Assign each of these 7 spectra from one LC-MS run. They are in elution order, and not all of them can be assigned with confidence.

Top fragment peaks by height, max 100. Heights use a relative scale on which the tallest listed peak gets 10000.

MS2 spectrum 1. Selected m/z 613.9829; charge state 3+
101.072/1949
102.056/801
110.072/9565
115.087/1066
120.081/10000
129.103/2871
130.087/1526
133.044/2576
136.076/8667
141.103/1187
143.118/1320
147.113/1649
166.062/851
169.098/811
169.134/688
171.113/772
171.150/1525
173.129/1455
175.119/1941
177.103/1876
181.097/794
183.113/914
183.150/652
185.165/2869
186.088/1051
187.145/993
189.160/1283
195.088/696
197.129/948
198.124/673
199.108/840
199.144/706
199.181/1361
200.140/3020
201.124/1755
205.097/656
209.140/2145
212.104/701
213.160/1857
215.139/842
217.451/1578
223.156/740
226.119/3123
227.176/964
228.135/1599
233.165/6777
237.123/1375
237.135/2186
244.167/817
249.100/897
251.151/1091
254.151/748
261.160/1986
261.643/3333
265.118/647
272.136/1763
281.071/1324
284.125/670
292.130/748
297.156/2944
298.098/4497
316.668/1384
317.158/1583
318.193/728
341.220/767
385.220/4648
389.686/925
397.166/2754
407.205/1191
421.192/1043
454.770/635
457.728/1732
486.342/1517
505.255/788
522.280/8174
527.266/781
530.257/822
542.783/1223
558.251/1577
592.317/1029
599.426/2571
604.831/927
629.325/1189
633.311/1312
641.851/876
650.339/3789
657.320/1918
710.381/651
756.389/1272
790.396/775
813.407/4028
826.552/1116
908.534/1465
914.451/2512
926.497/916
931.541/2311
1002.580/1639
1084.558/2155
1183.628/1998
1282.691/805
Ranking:
- FIC(cam)HVVGITYQHID(-h2o)R (prob. 0.90)
Marked peaks: 120.081: Imm-F | 110.072: Imm-H | 136.076: Imm-Y | 522.280: y4 | 233.165: a2 | 385.220: y3 | 298.098: C(cam)H internal | 813.407: b7 | 650.339: y5 | 261.643: y4++ | 397.166: C(cam)HV internal | 133.044: Imm-C(cam) | 914.451: y7 | 237.135: HV internal | 1084.558: y9 | 209.140: HV-CO internal | 1183.628: y10 | 261.160: b2 | 101.072: Imm-Q | 175.119: y1 | 657.320: b5 | 272.136: y2 | 457.728: y7++ | 317.158: y5-NH3++ | 558.251: b4 | 171.150: VV-CO internal | 316.668: y5-H2O++ | 237.123: TY-CO internal | 143.118: GI-CO internal | 633.311: y5-NH3 | 756.389: b6 | 542.783: y9++ | 407.205: b7++ | 629.325: a5 | 251.151: HI internal | 421.192: b3 | 592.317: y10++ | 187.145: IT-CO internal | 197.129: IT-H2O internal | 926.497: b8 | 641.851: y11++ | 215.139: IT internal | 530.257: a4 | 1282.691: y11 | 505.255: y4-NH3 | 527.266: y13+++ | 790.396: y13++ | 171.113: GI internal | 292.130: YQ internal | 223.156: HI-CO internal | 199.144: VV internal | 710.381: y12++ | 265.118: TY internal

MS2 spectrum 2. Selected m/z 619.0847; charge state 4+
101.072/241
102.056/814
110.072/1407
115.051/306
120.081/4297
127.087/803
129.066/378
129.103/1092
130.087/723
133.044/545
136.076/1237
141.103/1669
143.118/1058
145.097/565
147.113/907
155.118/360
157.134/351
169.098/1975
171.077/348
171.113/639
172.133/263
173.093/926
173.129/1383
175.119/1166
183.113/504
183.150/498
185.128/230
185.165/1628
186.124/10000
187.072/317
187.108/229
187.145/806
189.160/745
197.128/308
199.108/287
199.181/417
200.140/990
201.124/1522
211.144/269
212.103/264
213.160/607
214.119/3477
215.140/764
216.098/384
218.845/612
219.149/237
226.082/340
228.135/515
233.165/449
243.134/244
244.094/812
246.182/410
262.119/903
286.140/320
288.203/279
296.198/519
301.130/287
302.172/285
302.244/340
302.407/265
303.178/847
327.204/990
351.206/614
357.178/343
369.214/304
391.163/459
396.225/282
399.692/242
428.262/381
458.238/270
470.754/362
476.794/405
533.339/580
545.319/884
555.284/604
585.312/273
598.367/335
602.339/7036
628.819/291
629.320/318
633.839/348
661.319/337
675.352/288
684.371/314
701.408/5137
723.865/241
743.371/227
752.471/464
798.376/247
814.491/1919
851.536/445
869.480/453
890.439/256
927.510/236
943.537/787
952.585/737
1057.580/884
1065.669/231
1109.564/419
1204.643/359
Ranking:
- NVLSLTNK(gg)GEVFNELVGK(gg)QR (prob. 0.85)
- something unlisted (prob. 0.15)
Marked peaks: 186.124: a2 | 602.339: y4 | 701.408: y5 | 120.081: Imm-F | 214.119: b2 | 814.491: y6 | 185.165: VL-CO internal | 201.124: LS internal | 173.129: LS-CO internal | 175.119: y1 | 327.204: b3 | 262.119: FN internal | 545.319: y3 | 1057.580: y8 | 303.178: y2 | 102.056: Imm-E | 244.094: NE internal | 187.145: LT-CO internal | 943.537: y7 | 215.140: LT internal | 351.206: y5++ | 213.160: VL internal | 183.113: LS-H2O internal | 391.163: FNE internal | 216.098: TN internal | 1204.643: y9 | 357.178: NEL internal | 226.082: NE-H2O internal | 286.140: GEV internal | 187.072: GE internal | 197.128: LT-H2O internal | 302.172: SLT internal | 396.225: b4-H2O | 585.312: y4-NH3 | 458.238: TNK(gg) internal | 243.134: EL internal | 101.072: Imm-Q

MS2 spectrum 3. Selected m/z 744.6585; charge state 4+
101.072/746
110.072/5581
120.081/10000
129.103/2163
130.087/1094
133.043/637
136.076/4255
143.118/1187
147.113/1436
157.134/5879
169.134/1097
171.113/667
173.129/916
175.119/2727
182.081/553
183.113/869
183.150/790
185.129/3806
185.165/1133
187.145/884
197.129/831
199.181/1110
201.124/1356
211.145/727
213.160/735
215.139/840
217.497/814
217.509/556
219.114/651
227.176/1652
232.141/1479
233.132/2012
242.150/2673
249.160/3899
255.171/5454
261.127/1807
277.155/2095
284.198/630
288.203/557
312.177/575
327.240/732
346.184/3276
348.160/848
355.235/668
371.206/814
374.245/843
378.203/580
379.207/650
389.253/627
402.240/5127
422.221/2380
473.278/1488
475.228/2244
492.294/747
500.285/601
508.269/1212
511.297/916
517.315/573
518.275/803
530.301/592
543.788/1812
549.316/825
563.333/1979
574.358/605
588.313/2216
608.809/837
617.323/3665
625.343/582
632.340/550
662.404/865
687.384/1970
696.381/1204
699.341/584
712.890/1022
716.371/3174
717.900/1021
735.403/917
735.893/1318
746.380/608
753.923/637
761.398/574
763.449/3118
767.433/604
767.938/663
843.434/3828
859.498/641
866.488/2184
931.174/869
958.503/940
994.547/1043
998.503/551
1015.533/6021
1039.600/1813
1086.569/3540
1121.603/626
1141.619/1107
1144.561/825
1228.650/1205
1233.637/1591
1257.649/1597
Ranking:
- LAGLLQHPDPIVINHVISVDPNDQK(gg)K as its M+1 isotope (prob. 0.90)
Marked peaks: 157.134: a2 | 110.072: Imm-H | 843.434: y6 | 185.129: b2 | 242.150: b3 | 422.221: y6++ | 129.103: y1-H2O | 1257.649: y10 | 147.113: y1 | 130.087: y1-NH3 | 1144.561: y9 | 492.294: LLQH internal | 101.072: Imm-Q | 327.240: a4 | 355.235: b4 | 379.207: LQH internal | 859.498: b16++ | 284.198: GLL internal | 389.253: y2 | 1121.603: y19++ | 746.380: y5 | 500.285: y3-NH3 | 517.315: y3 | 632.340: y4

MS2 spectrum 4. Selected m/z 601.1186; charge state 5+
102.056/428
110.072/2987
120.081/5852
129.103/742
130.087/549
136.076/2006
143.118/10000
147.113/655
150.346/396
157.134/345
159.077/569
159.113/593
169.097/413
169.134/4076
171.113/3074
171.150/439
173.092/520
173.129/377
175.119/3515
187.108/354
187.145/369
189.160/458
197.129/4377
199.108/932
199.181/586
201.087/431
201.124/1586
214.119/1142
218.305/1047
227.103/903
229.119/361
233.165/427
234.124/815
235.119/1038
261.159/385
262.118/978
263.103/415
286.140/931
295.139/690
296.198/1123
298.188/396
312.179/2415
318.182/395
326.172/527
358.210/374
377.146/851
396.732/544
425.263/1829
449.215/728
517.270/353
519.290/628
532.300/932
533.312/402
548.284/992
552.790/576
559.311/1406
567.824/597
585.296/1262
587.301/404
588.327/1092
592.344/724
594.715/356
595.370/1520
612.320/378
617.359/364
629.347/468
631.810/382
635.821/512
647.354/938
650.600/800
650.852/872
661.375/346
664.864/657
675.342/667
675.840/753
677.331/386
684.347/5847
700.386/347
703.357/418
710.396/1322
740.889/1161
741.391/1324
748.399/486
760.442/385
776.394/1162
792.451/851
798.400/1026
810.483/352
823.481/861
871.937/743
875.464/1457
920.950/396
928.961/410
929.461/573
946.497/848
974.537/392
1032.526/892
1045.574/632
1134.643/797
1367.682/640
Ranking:
- GLDIPHVDVVVNFDIPTHSK(gg)DYIHR as its M+1 isotope (prob. 0.90)
Marked peaks: 143.118: a2 | 120.081: Imm-F | 684.347: y10++ | 175.119: y1 | 171.113: b2 | 110.072: Imm-H | 312.179: y2 | 136.076: Imm-Y | 425.263: y3 | 201.124: LD-CO internal | 741.391: y11++ M+1 | 585.296: y8++ | 740.889: y11++ | 214.119: VN internal | 588.327: y4 | 235.119: PH internal | 798.400: y12++ | 548.284: PHVDV internal | 262.118: NF internal | 647.354: PHVDVV internal | 199.108: PT internal | 286.140: b3 | 1032.526: y7 | 377.146: NFD internal | 946.497: b9 | 234.124: NF-CO internal | 675.840: y10-H2O++ M+1 | 871.937: y13++ | 449.215: PHVD internal | 675.342: y10-H2O++ | 1367.682: y10 | 1045.574: b10 | 929.461: y14++ M+1 | 326.172: DIP internal | 635.821: y9++ | 703.357: y5 | 263.103: FD internal | 928.961: y14++ | 229.119: LD internal

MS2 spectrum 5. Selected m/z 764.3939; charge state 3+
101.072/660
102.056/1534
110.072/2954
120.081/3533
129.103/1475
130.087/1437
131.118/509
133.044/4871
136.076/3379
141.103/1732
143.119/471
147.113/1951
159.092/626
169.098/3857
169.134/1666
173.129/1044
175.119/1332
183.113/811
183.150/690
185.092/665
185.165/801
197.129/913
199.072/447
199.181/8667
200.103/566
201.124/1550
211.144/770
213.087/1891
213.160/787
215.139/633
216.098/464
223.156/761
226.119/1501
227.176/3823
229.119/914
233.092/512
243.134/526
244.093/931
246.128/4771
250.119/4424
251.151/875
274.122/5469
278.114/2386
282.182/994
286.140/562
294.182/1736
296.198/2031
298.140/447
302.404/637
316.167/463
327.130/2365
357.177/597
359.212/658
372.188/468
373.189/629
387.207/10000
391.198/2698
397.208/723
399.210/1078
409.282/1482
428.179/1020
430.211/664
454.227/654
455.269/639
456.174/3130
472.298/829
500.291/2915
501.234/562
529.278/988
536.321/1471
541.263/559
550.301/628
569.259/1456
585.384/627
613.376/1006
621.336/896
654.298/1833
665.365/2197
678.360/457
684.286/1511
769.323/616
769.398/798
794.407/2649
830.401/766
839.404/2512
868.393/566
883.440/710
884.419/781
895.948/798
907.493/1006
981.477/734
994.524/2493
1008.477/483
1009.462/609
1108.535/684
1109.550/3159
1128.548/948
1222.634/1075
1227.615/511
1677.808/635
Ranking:
- LLC(cam)LLPDNELDSLEEK(gg)FK as its M+1 isotope (prob. 0.99)
Marked peaks: 387.207: b3 | 199.181: a2 | 133.044: Imm-C(cam) | 227.176: b2 | 120.081: Imm-F | 1109.550: y8 | 456.174: PDNE internal | 500.291: b4 | 794.407: y5 | 839.404: y13++ | 994.524: y7 | 327.130: PDN internal | 665.365: y4 | 147.113: y1 | 294.182: y2 | 102.056: Imm-E | 684.286: PDNELD internal | 129.103: y1-H2O | 536.321: y3 | 569.259: PDNEL internal | 130.087: y1-NH3 | 1222.634: y9 | 613.376: b5 | 907.493: y6 | 472.298: a4 | 895.948: y14++ | 830.401: y13-H2O++ | 359.212: a3 | 1677.808: y13 | 585.384: a5 | 357.177: NEL internal | 501.234: EEK(gg) internal

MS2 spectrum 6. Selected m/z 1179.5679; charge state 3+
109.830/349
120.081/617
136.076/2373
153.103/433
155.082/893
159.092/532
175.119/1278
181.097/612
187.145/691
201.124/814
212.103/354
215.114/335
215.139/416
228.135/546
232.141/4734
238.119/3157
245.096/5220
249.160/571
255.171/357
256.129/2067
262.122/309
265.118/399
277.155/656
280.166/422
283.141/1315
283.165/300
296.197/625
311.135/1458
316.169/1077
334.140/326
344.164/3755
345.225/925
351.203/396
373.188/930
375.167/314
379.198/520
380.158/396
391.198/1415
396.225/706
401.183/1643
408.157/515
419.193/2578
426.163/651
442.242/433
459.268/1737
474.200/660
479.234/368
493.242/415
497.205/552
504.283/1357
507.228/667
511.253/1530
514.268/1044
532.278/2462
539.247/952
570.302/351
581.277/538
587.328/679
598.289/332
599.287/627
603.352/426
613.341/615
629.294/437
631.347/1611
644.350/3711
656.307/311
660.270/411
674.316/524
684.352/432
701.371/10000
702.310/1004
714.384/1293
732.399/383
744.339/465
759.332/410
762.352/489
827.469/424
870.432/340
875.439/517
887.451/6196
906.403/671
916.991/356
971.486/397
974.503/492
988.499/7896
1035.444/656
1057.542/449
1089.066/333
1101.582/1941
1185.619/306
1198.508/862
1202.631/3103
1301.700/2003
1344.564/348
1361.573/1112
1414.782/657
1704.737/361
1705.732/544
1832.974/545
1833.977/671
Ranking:
- DLGD(-h2o)GVYGFEYYPM(ox)VPGTYIVTITWGGQNIGR (prob. 0.40)
- D(-h2o)LGDGVYGFEYYPM(ox)VPGTYIVTITWGGQNIGR (prob. 0.40)
- something unlisted (prob. 0.20)
Marked peaks under the best match: 701.371: y7 | 988.499: y9 | 887.451: y8 | 245.096: PM(ox) internal | 232.141: y2 | 344.164: PM(ox)V internal | 644.350: y6 | 238.119: PGT-H2O internal | 1202.631: y11 | 419.193: PGTY internal | 532.278: PGTYI internal | 136.076: Imm-Y | 256.129: PGT internal | 1301.700: y12 | 1101.582: y10 | 459.268: y4 | 401.183: M(ox)VPG internal | 631.347: PGTYIV internal | 511.253: a6 | 311.135: GD(-h2o)GV internal | 175.119: y1 | 1361.573: b12 | 702.310: b7 | 539.247: b6 | 345.225: y3 | 155.082: PG internal | 1198.508: b11 | 201.124: a2 | 187.145: TI-CO internal | 587.328: y5 | 906.403: b9 | 1833.977: y17 M+1 | 507.228: YPM(ox)V internal | 1414.782: y13 | 277.155: YI internal | 1035.444: b10 | 599.287: PM(ox)VPGT internal | 120.081: Imm-F | 249.160: YI-CO internal | 497.205: YGFE internal | 228.135: NI internal | 1832.974: y17 | 1705.732: b15 M+1 | 159.092: Imm-W | 674.316: a7 | 408.157: YPM(ox) internal | 442.242: y4-NH3 | 215.139: TI internal | 759.332: b8 | 265.118: TY internal | 1704.737: b15 | 916.991: y17++ | 570.302: y5-NH3 | 870.432: y8-NH3 | 215.114: y2-NH3 | 334.140: GFE internal

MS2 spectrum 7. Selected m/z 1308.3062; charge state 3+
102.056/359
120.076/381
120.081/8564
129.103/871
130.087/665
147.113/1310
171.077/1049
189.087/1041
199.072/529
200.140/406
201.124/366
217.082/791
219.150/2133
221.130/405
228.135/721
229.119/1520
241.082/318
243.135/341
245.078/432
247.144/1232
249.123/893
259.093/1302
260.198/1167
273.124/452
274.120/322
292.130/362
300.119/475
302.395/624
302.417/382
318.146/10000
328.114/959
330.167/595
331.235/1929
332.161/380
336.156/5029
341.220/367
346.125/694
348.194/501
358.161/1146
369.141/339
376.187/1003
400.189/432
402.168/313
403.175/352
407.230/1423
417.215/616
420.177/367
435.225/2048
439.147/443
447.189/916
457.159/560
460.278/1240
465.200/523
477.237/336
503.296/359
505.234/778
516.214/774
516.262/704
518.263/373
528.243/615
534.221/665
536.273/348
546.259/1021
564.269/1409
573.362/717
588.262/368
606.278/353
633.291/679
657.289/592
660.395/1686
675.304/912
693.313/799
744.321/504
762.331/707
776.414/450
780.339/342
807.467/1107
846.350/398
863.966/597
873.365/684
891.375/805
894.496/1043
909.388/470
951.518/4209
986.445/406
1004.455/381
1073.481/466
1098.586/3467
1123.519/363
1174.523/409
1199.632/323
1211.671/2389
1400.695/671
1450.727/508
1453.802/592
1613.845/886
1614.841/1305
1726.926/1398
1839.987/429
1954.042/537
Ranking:
- STFVEESELTSADESENLNILC(cam)K(gg)LFGSFSLEALK as its M+1 isotope (prob. 0.90)
- STFVEESELTSADESEN(deam)LNILC(cam)K(gg)LFGSFSLEALK (prob. 0.05)
Marked peaks under the best match: 318.146: b3-H2O | 120.081: Imm-F | 336.156: b3 | 951.518: y9 | 1098.586: y10 | 1211.671: y11 | 219.150: FV-CO internal | 435.225: b4 | 331.235: y3 | 660.395: y6 | 229.119: VE internal | 407.230: a4 | 564.269: b5 | 1726.926: y14 | 147.113: y1 | 1614.841: y13 M+1 | 259.093: EE internal | 460.278: y4 | 247.144: FV internal | 260.198: y2 | 358.161: VEE internal | 807.467: y7 | 171.077: b2-H2O | 894.496: y8 | 189.087: b2 | 546.259: b5-H2O | 376.187: FVE internal | 328.114: EES-H2O internal | 675.304: b6-H2O | 249.123: TF internal | 1613.845: y13 | 129.103: y1-H2O | 891.375: b8-H2O | 693.313: b6 | 217.082: ES internal | 505.234: FVEE internal | 228.135: NL internal | 573.362: y5 | 762.331: b7-H2O | 516.262: LC(cam)K(gg) internal | 346.125: EES internal | 130.087: y1-NH3 | 417.215: b4-H2O | 863.966: y14++ | 330.167: SEL internal | 1453.802: y12 | 1954.042: y16 | 199.072: ES-H2O internal | 1450.727: y25++ | 348.194: TFV internal | 909.388: b8 | 245.078: DE internal | 200.140: NL-CO internal | 221.130: TF-CO internal | 1004.455: b9-H2O | 341.220: LNI internal | 201.124: SL internal | 1123.519: b10 | 292.130: FGS internal | 102.056: Imm-E | 503.296: K(gg)LF internal | 403.175: C(cam)K(gg) internal | 536.273: a5 | 780.339: b7 | 243.135: EL internal | 477.237: TFVE internal | 274.120: FGS-H2O internal | 241.082: EE-H2O internal

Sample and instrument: Species of origin: Homo sapiens. Sample details: strain: U2OS; material: cells; treatment: MG132 (proteasome inhibitor); dose: 10 µM; time: 4 h; medium: DMEM with 10% fetal bovine serum; extract: diGly (K-ε-GG) antibody enrichment; fraction: pool P1. Protein cleavage by trypsin. Acquisition: HCD on Q Exactive.